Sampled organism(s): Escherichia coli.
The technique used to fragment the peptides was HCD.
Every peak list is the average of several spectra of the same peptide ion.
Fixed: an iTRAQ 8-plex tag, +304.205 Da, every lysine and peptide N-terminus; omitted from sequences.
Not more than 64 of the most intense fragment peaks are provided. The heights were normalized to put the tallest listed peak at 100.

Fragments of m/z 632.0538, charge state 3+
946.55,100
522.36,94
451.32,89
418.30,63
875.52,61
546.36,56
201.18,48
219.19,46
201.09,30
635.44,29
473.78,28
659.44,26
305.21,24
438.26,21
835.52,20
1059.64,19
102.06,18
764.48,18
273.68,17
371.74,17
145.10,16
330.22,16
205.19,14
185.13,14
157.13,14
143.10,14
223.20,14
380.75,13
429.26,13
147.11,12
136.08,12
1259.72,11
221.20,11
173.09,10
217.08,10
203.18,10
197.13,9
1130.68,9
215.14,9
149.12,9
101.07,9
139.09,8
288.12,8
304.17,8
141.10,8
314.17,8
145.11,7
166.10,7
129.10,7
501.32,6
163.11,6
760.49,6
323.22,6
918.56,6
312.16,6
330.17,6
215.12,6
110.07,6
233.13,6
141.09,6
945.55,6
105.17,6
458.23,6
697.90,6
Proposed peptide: IQLTDAIAELAK
Match confidence: almost certain, 99%
Mods: only the fixed ones
Theoretical neutral mass: 1893.1396 Da
Bond coverage: 11 of 11
Protein match: UTP--glucose-1-phosphate uridylyltransferase (galF, P0AAB6)
Organism: Escherichia coli
Stretches of unproven order: none
Annotated peaks: 451.32 (y(1)), 522.36 (y(2)), 635.44 (y(3)), 764.48 (y(4)), 835.52 (y(5)), 418.30 (b(1)), 546.36 (b(2)), 659.44 (b(3)), 760.49 (b(4)), 875.52 (b(5)), 946.55 (b(6)), 1059.64 (b(7)), 1130.68 (b(8)), 1259.72 (b(9)), 501.32 (y(7)-H2O++), 918.56 (a(6)), 157.13 (int. AI-CO), 173.09 (int. AE-CO), 185.13 (int. AI), 197.13 (int. LT-H2O), 201.09 (int. AE), 215.14 (int. LT), 217.08 (int. TD), 288.12 (int. TDA), 312.16 (int. LTD-H2O), 314.17 (int. IAE), 330.17 (int. LTD), 458.23 (int. QLTD), 101.07 (imm(Q)), 102.06 (imm(E)), 305.21 (tag ion)